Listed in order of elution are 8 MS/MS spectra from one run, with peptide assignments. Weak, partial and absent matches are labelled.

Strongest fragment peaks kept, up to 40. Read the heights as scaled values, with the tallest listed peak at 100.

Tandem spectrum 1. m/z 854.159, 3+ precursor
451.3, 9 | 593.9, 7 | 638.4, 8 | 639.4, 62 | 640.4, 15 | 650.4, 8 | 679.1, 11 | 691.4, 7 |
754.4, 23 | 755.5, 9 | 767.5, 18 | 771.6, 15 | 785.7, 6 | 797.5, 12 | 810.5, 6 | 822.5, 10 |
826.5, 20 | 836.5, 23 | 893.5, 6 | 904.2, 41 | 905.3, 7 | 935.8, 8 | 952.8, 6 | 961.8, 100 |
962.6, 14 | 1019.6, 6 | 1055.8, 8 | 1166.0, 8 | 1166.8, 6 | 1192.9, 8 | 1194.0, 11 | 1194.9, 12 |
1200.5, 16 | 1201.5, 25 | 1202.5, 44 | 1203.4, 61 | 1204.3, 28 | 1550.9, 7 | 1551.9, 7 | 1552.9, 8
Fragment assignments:
- 451.3: y1
- 639.4: y3
- 754.4: y4
- 650.4: y6^2
- 771.6: y9^2
- 935.8: y12^2
- 691.4: b4
- 1019.6: b7
- 904.2: b12^2
- 961.8: b13^2
- 1055.8: b15^2
- 952.8: b13-H2O^2
- 679.1: y7^2 or b11-H2O^2
- 640.4: y3+i
- 755.5: y4+i
Potential peptides:
1. (+304.21)-GSLENTLGQGLK(+304.21)N(+0.98)GMK(+304.21) (near certain)

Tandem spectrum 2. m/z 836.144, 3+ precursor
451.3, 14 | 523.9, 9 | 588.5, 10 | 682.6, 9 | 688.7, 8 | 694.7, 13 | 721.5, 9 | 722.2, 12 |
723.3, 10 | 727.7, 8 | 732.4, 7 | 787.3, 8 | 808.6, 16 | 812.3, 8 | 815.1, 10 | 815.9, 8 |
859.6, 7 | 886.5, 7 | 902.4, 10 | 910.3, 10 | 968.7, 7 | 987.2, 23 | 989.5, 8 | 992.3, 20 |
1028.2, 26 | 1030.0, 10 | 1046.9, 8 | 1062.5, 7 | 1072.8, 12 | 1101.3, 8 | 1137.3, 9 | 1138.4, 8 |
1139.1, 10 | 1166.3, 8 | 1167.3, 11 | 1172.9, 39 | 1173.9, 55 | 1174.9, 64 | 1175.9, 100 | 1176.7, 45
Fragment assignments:
- 451.3: y1
- 1046.9: y3
- 523.9: y3^2
- 1175.9: y4
- 588.5: y4^2
- 859.6: y8^2
- 1072.8: y12^2
- 902.4: b6
- 812.3: b11^2
- 1028.2: b12^2
- 721.5: b10-H2O^2
- 1176.7: y4+i
Potential peptides:
1. (+304.21)-GPLSENWIEEYK(+304.21)K(+304.21) isolated at M+1 (near certain)

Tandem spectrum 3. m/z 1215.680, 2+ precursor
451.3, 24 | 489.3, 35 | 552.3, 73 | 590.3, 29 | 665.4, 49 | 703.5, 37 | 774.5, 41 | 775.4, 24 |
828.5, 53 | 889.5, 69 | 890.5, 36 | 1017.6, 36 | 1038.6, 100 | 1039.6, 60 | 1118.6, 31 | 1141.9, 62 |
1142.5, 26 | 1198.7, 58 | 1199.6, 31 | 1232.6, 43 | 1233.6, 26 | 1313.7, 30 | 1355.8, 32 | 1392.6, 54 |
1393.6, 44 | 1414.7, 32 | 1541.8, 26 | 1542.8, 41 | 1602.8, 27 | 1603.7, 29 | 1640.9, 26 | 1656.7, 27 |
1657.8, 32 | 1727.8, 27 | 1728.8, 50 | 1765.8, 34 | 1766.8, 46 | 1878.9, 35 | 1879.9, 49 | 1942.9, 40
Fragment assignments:
- 451.3: y1
- 552.3: y2
- 665.4: y3
- 828.5: y4
- 1038.6: y6
- 1198.7: y7
- 1541.8: y10
- 1656.7: y11
- 1727.8: y12
- 489.3: b2
- 590.3: b3
- 703.5: b4
- 774.5: b5
- 889.5: b6
- 1017.6: b7
- 1118.6: b8
- 1232.6: b9
- 1392.6: b10
- 1602.8: b12
- 1765.8: b13
- 1878.9: b14
- 775.4: b5+i
- 890.5: b6+i
- 1039.6: y6+i
- 1199.6: y7+i
- 1233.6: b9+i
- 1393.6: b10+i
- 1603.7: b12+i
- 1657.8: y11+i
- 1766.8: b13+i
- 1879.9: b14+i
Potential peptides:
1. (+304.21)-AITIAN(+0.98)QTNC(+57.02)PLYITK(+304.21) (very likely)
2. (+304.21)-AITIANQTN(+0.98)C(+57.02)PLYITK(+304.21) (long shot)
The peaks do not settle the modification site.

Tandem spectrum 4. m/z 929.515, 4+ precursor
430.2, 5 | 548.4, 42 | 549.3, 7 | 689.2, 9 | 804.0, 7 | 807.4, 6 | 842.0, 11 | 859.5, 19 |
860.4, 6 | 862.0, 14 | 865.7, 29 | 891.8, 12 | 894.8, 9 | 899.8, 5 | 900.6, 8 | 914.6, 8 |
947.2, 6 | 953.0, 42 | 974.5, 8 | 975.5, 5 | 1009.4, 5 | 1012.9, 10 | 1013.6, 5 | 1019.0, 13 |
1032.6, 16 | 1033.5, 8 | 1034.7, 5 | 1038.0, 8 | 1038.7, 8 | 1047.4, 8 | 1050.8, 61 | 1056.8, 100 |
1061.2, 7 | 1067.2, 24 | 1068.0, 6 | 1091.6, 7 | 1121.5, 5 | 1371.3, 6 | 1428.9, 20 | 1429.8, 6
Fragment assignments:
- 548.4: y2
- 859.5: y5
- 430.2: y5^2
- 974.5: y6
- 1121.5: y7
- 899.8: b15^2
- 1091.6: b20^2
- 804.0: b22^3
- 842.0: b23^3
- 865.7: b24^3
- 1371.3: b25^2
- 914.6: b25^3
- 1428.9: b26^2
- 953.0: b26^3
- 1019.0: b28^3
- 1056.8: b29^3
- 1050.8: b29-H2O^3
- 549.3: y2+i
- 860.4: y5+i
- 975.5: y6+i
Potential peptides:
1. (+304.21)-APHLVGPHLGLETGN(+0.98)GGGVINLNAFDPTLPK(+304.21) (toss-up)
2. (+304.21)-APHLVGPHLGLETGNGGGVIN(+0.98)LNAFDPTLPK(+304.21) (long shot)
The peaks do not settle the modification site.

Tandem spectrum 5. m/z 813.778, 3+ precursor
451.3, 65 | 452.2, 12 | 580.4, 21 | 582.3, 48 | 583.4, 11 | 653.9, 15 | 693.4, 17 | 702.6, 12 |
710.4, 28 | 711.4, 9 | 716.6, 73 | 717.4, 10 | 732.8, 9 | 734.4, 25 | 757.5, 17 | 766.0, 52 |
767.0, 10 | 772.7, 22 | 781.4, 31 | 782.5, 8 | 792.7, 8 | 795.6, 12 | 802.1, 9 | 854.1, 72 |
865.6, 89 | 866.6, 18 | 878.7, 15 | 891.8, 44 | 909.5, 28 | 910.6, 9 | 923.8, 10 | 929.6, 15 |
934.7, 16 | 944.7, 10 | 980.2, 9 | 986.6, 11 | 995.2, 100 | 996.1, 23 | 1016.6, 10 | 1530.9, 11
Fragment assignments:
- 451.3: y1
- 582.3: y2
- 710.4: y3
- 781.4: y4
- 909.5: y5
- 1016.6: b6
- 716.6: b9^2
- 1530.9: b10
- 766.0: b10^2
- 865.6: b12^2
- 929.6: b13^2
- 995.2: b14^2
- 693.4: y3-NH3
- 452.2: y1+i
- 583.4: y2+i
- 711.4: y3+i
- 782.5: y4+i
- 910.6: y5+i
Potential peptides:
1. (+304.21)-LDLQEIN(+0.98)NWVQAQMK(+304.21) (toss-up)
2. (+304.21)-LDLQEINN(+0.98)WVQAQMK(+304.21) (toss-up)
The peaks do not settle the modification site.

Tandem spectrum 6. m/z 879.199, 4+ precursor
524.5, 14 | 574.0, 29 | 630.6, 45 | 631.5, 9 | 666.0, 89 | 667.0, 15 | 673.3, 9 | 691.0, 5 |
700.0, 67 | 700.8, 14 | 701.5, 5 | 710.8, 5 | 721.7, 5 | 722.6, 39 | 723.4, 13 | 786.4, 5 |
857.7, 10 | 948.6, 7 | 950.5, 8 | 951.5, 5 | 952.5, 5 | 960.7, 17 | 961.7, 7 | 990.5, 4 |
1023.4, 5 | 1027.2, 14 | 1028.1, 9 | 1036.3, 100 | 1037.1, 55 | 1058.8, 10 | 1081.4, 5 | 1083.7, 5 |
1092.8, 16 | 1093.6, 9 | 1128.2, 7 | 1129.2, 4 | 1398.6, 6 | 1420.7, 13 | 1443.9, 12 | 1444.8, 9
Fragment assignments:
- 950.5: y8
- 1081.4: y9
- 1398.6: y12
- 700.0: y12^2
- 1036.3: y18^2
- 1092.8: y19^2
- 1128.2: y20^2
- 948.6: b5
- 524.5: b6^2
- 574.0: b7^2
- 630.6: b8^2
- 666.0: b9^2
- 1443.9: b10
- 722.6: b10^2
- 960.7: b14^2
- 1058.8: b16^2
- 1027.2: y18-H2O^2
- 1083.7: y19-H2O^2
- 701.5: b3-H2O
- 951.5: y8+i
- 1444.8: b10+i
Potential peptides:
1. (+304.21)-WIDTQVVLALPYDTPVPGYMNN(+0.98)TVNTMR (toss-up)
2. (+304.21)-WIDTQVVLALPYDTPVPGYMN(+0.98)NTVNTMR (long shot)
3. (+304.21)-WIDTQVVLALPYDTPVPGYMNNTVN(+0.98)TMR (long shot)
The peaks do not settle the modification site.

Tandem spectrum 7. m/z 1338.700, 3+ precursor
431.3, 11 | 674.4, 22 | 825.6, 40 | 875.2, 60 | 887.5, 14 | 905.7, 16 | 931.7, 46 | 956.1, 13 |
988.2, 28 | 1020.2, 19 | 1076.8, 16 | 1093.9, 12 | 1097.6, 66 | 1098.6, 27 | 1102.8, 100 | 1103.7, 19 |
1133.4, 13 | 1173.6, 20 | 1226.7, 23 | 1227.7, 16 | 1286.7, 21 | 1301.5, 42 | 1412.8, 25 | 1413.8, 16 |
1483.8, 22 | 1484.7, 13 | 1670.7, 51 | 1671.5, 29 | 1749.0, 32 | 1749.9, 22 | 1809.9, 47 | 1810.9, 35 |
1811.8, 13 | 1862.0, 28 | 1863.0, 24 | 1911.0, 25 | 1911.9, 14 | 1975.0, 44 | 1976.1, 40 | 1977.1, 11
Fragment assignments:
- 431.3: y5
- 674.4: y8
- 887.5: y10
- 1097.6: y12
- 1226.7: y13
- 1412.8: y15
- 1483.8: y16
- 1809.9: y19
- 905.7: y19^2
- 1911.0: y20
- 956.1: y20^2
- 1020.2: y21^2
- 1076.8: y22^2
- 1133.4: y23^2
- 1173.6: b8
- 1286.7: b9
- 825.6: b12^2
- 1749.0: b13
- 875.2: b13^2
- 1862.0: b14
- 931.7: b14^2
- 1975.0: b15
- 988.2: b15^2
- 1102.8: b17^2
- 1301.5: b21^2
- 1670.7: b28^2
- 1098.6: y12+i
- 1227.7: y13+i
- 1413.8: y15+i
- 1484.7: y16+i
- 1749.9: b13+i
- 1810.9: y19+i
- 1911.9: y20+i
- 1976.1: b15+i
Potential peptides:
1. (+304.21)-GLDYYTGVIYEAVLLQTPTQAGEEPLNVGSVAAGGR isolated at M+1 (very likely)

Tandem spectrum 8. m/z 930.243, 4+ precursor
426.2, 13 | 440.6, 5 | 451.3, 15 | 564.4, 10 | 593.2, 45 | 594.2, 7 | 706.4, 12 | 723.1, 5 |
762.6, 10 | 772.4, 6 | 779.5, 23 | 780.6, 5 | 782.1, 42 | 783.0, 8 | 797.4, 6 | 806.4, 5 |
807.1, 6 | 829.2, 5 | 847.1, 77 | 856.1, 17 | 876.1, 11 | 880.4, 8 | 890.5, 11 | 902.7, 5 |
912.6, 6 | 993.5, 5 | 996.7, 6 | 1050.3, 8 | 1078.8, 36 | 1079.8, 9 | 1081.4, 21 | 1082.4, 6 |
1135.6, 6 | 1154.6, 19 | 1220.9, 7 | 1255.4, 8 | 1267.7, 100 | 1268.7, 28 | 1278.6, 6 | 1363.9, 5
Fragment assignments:
- 451.3: y1
- 564.4: y2
- 806.4: y13^2
- 1050.3: y17^2
- 1078.8: y18^2
- 1220.9: y21^2
- 880.4: b5
- 993.5: b6
- 1278.6: b9
- 782.1: b12^2
- 890.5: b14^2
- 996.7: b16^2
Potential peptides:
1. (+304.21)-ANLNYIGLDGNIGC(+57.02)LVN(+0.98)GAGLAM(+15.99)ATMDIIK(+304.21) (likely)

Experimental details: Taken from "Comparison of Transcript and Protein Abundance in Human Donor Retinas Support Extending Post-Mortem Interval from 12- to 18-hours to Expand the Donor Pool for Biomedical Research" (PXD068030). Material from Homo sapiens was analysed. Recorded for this sample: material: retina (macular punch inferior to fovea); mixed in multiplex: post-mortem interval 12 h and 18 h, 7 donors; fraction: high pH fraction 31% acetonitrile. The digesting enzyme was trypsin. Acquired on Orbitrap Eclipse with CID. Fragment masses are of low resolution, good to about 0.5 m/z.